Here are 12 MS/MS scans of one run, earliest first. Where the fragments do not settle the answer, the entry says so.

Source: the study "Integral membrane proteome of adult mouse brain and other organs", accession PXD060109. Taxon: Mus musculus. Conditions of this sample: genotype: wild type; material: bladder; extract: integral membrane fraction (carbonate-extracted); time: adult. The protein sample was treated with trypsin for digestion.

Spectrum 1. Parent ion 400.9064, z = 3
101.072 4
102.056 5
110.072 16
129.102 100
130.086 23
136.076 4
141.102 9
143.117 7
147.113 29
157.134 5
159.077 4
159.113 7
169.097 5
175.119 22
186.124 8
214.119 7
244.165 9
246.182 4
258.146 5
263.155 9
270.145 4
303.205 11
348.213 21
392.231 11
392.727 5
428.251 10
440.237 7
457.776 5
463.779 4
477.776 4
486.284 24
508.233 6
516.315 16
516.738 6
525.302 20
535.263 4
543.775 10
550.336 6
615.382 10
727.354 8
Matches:
1. TKGNK(+57.02)VNVGVK: 0.65
2. TK(+57.02)GNKVNVGVK: 0.05
The fragments leave the site open.
Observed mass: 1199.697 Da
Interpreted peaks under the best match: 129.102 [y1-H2O]; 130.086 [y1-NH3]; 147.113 [y1]; 246.182 [y2]; 270.145 [b3-NH3]; 303.205 [y3]; 457.776 [y8++]; 477.776 [y9-NH3++]; 486.284 [y9++]; 516.315 [y5]; 550.336 [y10++]; 615.382 [y6]

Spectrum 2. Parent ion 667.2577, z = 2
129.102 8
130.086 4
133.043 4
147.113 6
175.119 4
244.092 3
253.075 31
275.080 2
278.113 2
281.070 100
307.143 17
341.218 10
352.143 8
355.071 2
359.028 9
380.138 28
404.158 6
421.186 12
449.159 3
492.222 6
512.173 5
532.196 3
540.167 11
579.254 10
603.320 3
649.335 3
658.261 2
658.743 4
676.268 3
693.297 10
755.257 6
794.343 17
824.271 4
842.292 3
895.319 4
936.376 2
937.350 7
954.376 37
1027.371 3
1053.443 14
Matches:
1. C(+39.99)HVC(+57.02)TNSANC(+57.02)K: 0.75
Observed mass: 1332.501 Da
Interpreted peaks: 129.102 [y1-H2O]; 130.086 [y1-NH3]; 133.043 [immonium C(cam)]; 147.113 [y1]; 253.075 [a2]; 275.080 [internal NC(+57.02)]; 281.070 [b2]; 307.143 [y2]; 352.143 [a3]; 380.138 [b3]; 404.158 [y3-NH3]; 421.186 [y3]; 492.222 [y4]; 512.173 [a4]; 540.167 [b4]; 579.254 [y5]; 658.743 [precursor-NH3++]; 676.268 [y6-NH3]; 693.297 [y6]; 755.257 [b6]; 794.343 [y7]; 842.292 [b7]; 895.319 [b8-H2O]; 937.350 [y8-NH3]; 954.376 [y8]; 1027.371 [b9]; 1053.443 [y9]

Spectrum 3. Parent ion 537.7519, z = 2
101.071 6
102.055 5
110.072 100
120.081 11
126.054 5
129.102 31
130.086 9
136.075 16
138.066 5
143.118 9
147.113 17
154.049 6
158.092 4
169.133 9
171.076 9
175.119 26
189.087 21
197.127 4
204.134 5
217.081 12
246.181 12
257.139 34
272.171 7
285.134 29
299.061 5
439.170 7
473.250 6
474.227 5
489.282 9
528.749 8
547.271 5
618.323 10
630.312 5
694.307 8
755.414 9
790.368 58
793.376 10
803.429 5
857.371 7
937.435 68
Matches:
1. HFD(+57.02)ETVNR: 0.75
Observed mass: 1073.489 Da
Interpreted peaks: 102.055 [immonium E]; 110.072 [immonium H]; 120.081 [immonium F]; 158.092 [y1-NH3]; 175.119 [y1]; 257.139 [a2]; 285.134 [b2]; 439.170 [b3-H2O]; 489.282 [y4]; 528.749 [precursor-H2O++]; 618.323 [y5]; 790.368 [y6]; 937.435 [y7]

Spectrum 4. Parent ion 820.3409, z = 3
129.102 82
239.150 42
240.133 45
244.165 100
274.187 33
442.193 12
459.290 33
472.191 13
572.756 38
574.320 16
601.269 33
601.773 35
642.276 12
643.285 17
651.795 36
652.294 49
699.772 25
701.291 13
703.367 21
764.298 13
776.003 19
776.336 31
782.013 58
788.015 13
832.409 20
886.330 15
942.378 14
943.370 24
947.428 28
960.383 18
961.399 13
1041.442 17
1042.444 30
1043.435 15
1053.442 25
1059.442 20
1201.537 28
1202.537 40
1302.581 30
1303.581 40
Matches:
1. KEHTVDWEC(+57.02)ESN(+0.98)SSPADSHDK: 0.55
Observed mass: 2458.001 Da
Interpreted peaks: 129.102 [y1-H2O]; 240.133 [b2-H2O]; 601.269 [y5]; 701.291 [b11++]

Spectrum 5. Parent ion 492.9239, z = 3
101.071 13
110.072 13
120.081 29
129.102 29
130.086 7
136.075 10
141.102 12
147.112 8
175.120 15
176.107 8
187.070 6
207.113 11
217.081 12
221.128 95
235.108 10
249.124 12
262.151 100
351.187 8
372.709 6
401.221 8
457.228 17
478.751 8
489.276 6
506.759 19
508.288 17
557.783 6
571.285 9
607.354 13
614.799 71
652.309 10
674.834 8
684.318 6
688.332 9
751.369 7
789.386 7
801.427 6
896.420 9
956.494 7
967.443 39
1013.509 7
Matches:
1. KSFTPDH(+57.02)VVYAR: 0.65
Observed mass: 1475.750 Da
Interpreted peaks: 110.072 [immonium H]; 120.081 [immonium F]; 136.075 [immonium Y]; 175.120 [y1]; 401.221 [y6++]; 508.288 [y4]; 557.783 [y9++]; 607.354 [y5]; 674.834 [y11++]; 801.427 [y6]; 1013.509 [y8]

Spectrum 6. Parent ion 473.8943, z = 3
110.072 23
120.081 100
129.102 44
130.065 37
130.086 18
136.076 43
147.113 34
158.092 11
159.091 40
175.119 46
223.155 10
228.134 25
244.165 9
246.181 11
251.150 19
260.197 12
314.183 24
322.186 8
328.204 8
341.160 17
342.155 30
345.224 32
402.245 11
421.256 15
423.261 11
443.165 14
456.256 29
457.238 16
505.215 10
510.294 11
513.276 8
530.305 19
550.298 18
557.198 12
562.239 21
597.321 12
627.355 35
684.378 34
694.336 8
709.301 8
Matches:
1. (+57.02)-FHYGFNSSYLK: 0.40
2. FH(+57.02)YGFNSSYLK: 0.35
The fragments leave the site open.
Observed mass: 1418.661 Da
Interpreted peaks under the best match: 110.072 [immonium H]; 120.081 [immonium F]; 129.102 [y1-H2O]; 130.086 [y1-NH3]; 136.076 [immonium Y]; 147.113 [y1]; 260.197 [y2]; 342.155 [b2]; 423.261 [y3]; 505.215 [b3]; 510.294 [y4]; 562.239 [b4]; 597.321 [y5]; 694.336 [y6-NH3]; 709.301 [b5]

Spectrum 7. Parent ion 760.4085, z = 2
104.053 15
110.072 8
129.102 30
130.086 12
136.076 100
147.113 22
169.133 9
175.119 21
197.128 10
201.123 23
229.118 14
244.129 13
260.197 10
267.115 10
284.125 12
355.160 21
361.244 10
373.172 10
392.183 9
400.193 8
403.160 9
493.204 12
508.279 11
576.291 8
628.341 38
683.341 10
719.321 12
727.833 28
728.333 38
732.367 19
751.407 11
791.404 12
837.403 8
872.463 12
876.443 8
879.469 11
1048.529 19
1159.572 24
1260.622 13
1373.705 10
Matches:
1. (+27.99)-SQRPYVLTADTLK: 0.20
2. S(+27.99)QRPYVLTADTLK: 0.15
The fragments leave the site open.
Observed mass: 1518.802 Da
Interpreted peaks under the best match: 129.102 [y1-H2O]; 130.086 [y1-NH3]; 136.076 [immonium Y]; 147.113 [y1]; 260.197 [y2]; 361.244 [y3]; 400.193 [b3]; 751.407 [precursor-H2O++]; 872.463 [b7]; 1159.572 [b10]; 1260.622 [b11]; 1373.705 [b12]

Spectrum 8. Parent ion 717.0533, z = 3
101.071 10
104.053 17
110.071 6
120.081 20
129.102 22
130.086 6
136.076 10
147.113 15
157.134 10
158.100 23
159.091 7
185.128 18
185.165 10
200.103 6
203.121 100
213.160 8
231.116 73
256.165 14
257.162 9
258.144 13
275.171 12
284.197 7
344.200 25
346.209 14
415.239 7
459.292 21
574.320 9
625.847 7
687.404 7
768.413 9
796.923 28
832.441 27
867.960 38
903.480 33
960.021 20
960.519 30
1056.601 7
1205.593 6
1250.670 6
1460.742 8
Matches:
1. MVLAAAGGVEH(+57.02)QQLLDLAQK: 0.90
Molecular formula: C93H157N27O29S
Protein match: Cytochrome b-c1 complex subunit 1, mitochondrial (Uqcrc1, Q9CZ13)
Observed mass: 2148.138 Da
Interpreted peaks: 101.071 [immonium Q]; 104.053 [immonium M]; 110.071 [immonium H]; 129.102 [y1-H2O]; 130.086 [y1-NH3]; 147.113 [y1]; 157.134 [internal LA-CO]; 185.128 [internal LA]; 185.165 [internal VL-CO]; 200.103 [internal AQ]; 203.121 [a2]; 213.160 [internal VL]; 231.116 [b2]; 256.165 [internal LAA]; 257.162 [y2-H2O]; 258.144 [y2-NH3]; 275.171 [y2]; 284.197 [internal VLA]; 344.200 [b3]; 346.209 [y3]; 415.239 [b4]; 459.292 [y4]; 574.320 [y5]; 625.847 [y10++]; 687.404 [y6]; 768.413 [y13++]; 796.923 [y14++]; 832.441 [y15++]; 867.960 [y16++]; 903.480 [y17++]; 960.021 [y18++]; 960.519 [y18++ 13C]; 1056.601 [y9]

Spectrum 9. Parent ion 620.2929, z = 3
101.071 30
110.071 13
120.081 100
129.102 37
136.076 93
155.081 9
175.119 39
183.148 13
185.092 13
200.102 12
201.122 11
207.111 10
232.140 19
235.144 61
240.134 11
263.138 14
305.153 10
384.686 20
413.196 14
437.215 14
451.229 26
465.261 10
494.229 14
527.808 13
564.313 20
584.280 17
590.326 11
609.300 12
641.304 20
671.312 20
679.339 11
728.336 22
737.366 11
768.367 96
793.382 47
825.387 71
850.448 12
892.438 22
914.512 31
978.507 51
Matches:
1. EKD(+57.02)FDSLAQPSFFDR: 0.10
2. EKDFD(+57.02)SLAQPSFFDR: 0.10
3. EKDFDSLAQPSFFD(+57.02)R: 0.05
The fragments leave the site open.
Observed mass: 1857.857 Da
Interpreted peaks under the best match: 101.071 [immonium Q]; 120.081 [immonium F]; 175.119 [y1]; 240.134 [b2-H2O]; 384.686 [y6++]; 437.215 [y3]; 584.280 [y4]; 671.312 [y5]; 768.367 [y6]

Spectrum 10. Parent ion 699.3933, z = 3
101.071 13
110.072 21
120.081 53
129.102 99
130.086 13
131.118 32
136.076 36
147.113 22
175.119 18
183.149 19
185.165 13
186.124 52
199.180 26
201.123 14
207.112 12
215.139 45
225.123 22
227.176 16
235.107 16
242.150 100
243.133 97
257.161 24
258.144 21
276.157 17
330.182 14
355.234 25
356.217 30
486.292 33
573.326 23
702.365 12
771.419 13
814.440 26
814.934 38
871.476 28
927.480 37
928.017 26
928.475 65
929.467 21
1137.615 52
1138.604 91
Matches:
1. IQILSFAGKPLPQ(+0.98)ESPIEK: 0.80
Observed mass: 2095.158 Da
Interpreted peaks: 101.071 [immonium Q]; 120.081 [immonium F]; 129.102 [y1-H2O]; 130.086 [y1-NH3]; 147.113 [y1]; 186.124 [internal GK]; 199.180 [internal IL-CO]; 201.123 [internal LS]; 207.112 [internal SF-CO]; 215.139 [internal IE-CO]; 225.123 [b2-NH3]; 227.176 [internal IL]; 235.107 [internal SF]; 242.150 [b2]; 243.133 [internal IE]; 257.161 [internal AGK]; 258.144 [y2-H2O]; 276.157 [y2]; 355.234 [b3]; 486.292 [y4]; 573.326 [y5]; 702.365 [y6]; 771.419 [y14++]; 814.934 [y15++]; 871.476 [y16++]; 928.017 [y17++]; 928.475 [y8]; 1138.604 [y10]

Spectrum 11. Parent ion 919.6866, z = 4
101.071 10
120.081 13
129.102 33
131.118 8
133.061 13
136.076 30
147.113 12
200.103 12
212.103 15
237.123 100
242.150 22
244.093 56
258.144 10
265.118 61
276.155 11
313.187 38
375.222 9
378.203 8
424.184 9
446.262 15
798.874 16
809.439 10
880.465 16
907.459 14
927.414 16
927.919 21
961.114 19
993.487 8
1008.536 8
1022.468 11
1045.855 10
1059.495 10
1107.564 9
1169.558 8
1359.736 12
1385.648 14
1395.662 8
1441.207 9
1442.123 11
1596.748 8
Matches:
1. KAASLC(+57.02)YLLSN(+0.98)EGTISLPC(+57.02)QTFYQVC(+57.02)HETVGK: 0.40
2. KAASLC(+57.02)YLLSNEGTISLPC(+57.02)QTFYQVC(+57.02)HETVGK selected as M+1: 0.15
Either deamidation, or the instrument picked a heavier isotope.
Observed mass: 3674.717 Da
Interpreted peaks under the best match: 101.071 [immonium Q]; 120.081 [immonium F]; 129.102 [y1-H2O]; 136.076 [immonium Y]; 147.113 [y1]; 258.144 [y5-H2O++]; 798.874 [y13++]; 907.459 [b8]; 927.414 [y15++]; 927.919 [y15++ 13C]; 1596.748 [y13]

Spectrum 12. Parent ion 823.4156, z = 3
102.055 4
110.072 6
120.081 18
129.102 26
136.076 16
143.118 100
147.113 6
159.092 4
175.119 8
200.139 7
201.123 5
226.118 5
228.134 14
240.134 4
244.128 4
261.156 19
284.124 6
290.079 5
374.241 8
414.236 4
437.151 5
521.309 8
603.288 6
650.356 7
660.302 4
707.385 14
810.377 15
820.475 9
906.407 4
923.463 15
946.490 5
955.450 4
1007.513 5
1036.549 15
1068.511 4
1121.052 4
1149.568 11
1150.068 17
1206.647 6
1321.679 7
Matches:
1. (+57.02)-IGNNFMDGLKDGIILC(+57.02)EFINK: 0.85
Molecular formula: C109H174N28O33S2
Protein match: Calponin-1 (Cnn1, Q08091)
Observed mass: 2467.225 Da
Interpreted peaks: 102.055 [immonium E]; 120.081 [immonium F]; 129.102 [y1-H2O]; 143.118 [a1]; 147.113 [y1]; 200.139 [a2]; 228.134 [b2]; 244.128 [y2-NH3]; 261.156 [y2]; 290.079 [internal C(+57.02)E]; 374.241 [y3]; 414.236 [internal DGLK]; 437.151 [internal C(+57.02)EF]; 521.309 [y4]; 603.288 [b5]; 650.356 [y5]; 660.302 [b12++]; 810.377 [y6]; 923.463 [y7]; 1036.549 [y8]; 1121.052 [y19++]; 1149.568 [y20++]; 1150.068 [y20++ 13C]; 1206.647 [y10]; 1321.679 [y11]